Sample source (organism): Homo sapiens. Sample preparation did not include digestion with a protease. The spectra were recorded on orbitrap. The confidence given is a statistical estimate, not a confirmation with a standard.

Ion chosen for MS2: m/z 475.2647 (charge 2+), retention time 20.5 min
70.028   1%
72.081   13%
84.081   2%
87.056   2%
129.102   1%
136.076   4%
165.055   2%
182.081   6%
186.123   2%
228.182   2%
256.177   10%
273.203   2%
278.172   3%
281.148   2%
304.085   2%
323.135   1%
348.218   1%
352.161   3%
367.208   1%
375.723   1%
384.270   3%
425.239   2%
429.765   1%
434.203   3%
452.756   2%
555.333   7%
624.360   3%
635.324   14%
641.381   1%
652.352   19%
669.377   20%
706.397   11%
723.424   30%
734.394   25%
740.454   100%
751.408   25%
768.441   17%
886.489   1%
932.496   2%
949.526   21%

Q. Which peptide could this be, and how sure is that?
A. RVKGNNVY - high

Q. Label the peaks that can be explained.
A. 182.081 y1, 281.148 y2, 256.177 b2, 384.270 b3, 555.333 b5, 278.172 b5^2+, 669.377 b6, 768.441 b7, 652.352 b6-NH3, 375.723 b7-H2O^2+, 228.182 a2, 641.381 a6, 740.454 a7, 72.081 V immonium, 84.081 K-NH3 immonium, 87.056 N immonium, 136.076 Y immonium

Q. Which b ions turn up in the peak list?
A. b2, b3, b5, b6 and b7.

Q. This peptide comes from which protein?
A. Coatomer subunit alpha (COPA, P53621), residues 572 to 579.